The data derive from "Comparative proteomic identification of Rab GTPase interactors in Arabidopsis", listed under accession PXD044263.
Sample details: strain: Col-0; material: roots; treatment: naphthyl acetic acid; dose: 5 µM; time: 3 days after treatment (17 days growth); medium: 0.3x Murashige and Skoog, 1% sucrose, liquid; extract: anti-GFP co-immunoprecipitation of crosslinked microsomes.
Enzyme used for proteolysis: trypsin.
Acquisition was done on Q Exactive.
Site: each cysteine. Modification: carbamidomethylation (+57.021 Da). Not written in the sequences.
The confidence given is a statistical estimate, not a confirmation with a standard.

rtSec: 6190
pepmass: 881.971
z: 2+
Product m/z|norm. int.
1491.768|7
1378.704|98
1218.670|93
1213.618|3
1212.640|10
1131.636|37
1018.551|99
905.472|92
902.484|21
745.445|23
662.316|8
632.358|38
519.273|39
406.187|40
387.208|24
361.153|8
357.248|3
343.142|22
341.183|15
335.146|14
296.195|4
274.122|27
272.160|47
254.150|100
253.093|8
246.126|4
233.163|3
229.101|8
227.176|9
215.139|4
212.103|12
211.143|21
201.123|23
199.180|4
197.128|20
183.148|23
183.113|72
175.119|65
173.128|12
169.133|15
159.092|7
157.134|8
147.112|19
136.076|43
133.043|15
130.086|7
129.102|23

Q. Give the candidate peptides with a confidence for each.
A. ISALCSLLCLLLACR
How sure: confident, 99%

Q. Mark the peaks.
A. {"imm C(cam)": 133.04, "a2+": 173.13, "y1+": 175.12, "b2-H2O+": 183.11, "internal LL-CO": 199.18, "b2+": 201.12, "internal LL": 227.18, "internal LC-CO": 246.13, "b3-H2O+": 254.15, "b3+": 272.16, "internal LC": 274.12, "y2+": 335.15, "internal LCS-H2O": 343.14, "internal LCS": 361.15, "internal LLC": 387.21, "y3+": 406.19, "y4+": 519.27, "y5+": 632.36, "y6+": 745.45, "y7+": 905.47, "y8+": 1018.55, "y9+": 1131.64, "y10+": 1218.67, "y11+": 1378.70, "y12+": 1491.77}

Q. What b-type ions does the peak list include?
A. b2 and b3.

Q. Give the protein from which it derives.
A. (thale cress) hypothetical protein (At5g13890, A0A654G1H0), residues 172 to 186 (not unique: other genes encoding it, 2).

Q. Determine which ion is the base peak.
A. m/z 254.150 represents b3-H2O+, namely the first 3 residues (ISA), charge 1+ after loss of water.

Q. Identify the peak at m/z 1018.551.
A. That's y8+ at m/z 1018.551, in other words the last 8 residues (LCLLLACR), charge 1+.